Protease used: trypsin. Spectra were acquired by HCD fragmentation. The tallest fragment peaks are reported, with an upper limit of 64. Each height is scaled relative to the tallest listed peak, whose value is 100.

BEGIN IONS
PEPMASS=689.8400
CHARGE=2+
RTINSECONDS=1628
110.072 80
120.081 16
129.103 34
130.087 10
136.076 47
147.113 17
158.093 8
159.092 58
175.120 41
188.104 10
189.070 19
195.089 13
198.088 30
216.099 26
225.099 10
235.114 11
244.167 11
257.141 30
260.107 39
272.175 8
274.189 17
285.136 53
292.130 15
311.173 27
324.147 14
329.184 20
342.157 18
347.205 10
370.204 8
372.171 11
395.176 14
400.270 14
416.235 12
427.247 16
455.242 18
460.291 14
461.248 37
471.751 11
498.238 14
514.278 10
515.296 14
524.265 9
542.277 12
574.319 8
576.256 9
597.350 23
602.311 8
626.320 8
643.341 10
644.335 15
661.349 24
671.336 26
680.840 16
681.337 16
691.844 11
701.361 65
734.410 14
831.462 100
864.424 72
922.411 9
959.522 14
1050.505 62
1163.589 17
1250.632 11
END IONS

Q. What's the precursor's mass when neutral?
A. The neutral mass is 1377.665 Da, from (m/z − 1.00728) × 2.

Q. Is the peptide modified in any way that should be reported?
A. No reportable modification.

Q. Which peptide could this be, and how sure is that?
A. QSIWYGEDRPK
Confidence in the match: 0.99

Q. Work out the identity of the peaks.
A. 129.103: y1-H2O+ | 130.087: y1-NH3+ | 136.076: imm Y | 147.113: y1+ | 159.092: imm W | 188.104: a2+ | 198.088: b2-H2O+ | 216.099: b2+ | 244.167: y2+ | 311.173: b3-H2O+ | 329.184: b3+ | 400.270: y3+ | 498.238: b4-NH3+ | 515.296: y4+ | 644.335: y5+ | 680.840: prec-H2O++ | 681.337: prec-NH3++ | 701.361: y6+ | 864.424: y7+ | 1050.505: y8+ | 1163.589: y9+ | 1250.632: y10+